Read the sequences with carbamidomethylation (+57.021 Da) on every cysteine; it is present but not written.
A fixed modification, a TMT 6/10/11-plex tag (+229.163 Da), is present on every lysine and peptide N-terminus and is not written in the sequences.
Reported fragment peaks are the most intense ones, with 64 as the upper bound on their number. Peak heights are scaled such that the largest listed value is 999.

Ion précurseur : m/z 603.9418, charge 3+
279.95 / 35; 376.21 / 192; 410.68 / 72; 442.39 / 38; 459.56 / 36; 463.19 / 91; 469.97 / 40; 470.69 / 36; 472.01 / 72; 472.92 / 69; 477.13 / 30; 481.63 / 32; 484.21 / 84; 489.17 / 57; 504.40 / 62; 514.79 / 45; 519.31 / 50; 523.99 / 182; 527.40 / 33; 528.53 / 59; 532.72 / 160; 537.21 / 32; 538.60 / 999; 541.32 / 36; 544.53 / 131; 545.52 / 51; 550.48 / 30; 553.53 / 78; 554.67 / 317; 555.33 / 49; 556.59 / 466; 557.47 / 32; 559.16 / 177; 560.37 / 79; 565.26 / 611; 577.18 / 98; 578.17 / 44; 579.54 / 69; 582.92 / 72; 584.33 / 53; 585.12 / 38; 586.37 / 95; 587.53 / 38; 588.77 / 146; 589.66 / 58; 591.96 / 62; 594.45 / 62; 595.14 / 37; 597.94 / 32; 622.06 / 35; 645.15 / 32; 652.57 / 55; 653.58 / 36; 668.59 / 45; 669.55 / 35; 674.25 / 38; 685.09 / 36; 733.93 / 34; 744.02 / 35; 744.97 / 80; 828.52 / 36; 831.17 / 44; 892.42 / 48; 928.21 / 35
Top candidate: S[Phospho]RPTS[Phospho]FADELAAR (0.70) / SRPT[Phospho]S[Phospho]FADELAAR (0.30)
The site of the modification is ambiguous.
Precursor neutral mass: 1808.804 Da
Explained peaks, assuming the first: b4^2 = 376.21 | b5-98^2 = 410.68 | b6-98^2 = 484.21 | b6-18^2 = 523.99 | y5 = 559.16 | b8-98^2 = 577.18 | y6 = 674.25 | b11-98^2 = 733.93 | y8 = 892.42

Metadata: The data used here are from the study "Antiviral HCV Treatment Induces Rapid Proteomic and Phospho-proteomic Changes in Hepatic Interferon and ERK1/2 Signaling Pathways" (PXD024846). Taxonomy: Homo sapiens. Conditions of this sample: material: liver biopsy; clinical group: chronic hepatitis C virus infection; treatment: before and after direct-acting antiviral therapy mixed in TMT plex. Instrument of acquisition: Orbitrap Fusion. Fragments were measured at unit resolution, so match them within 0.5 m/z.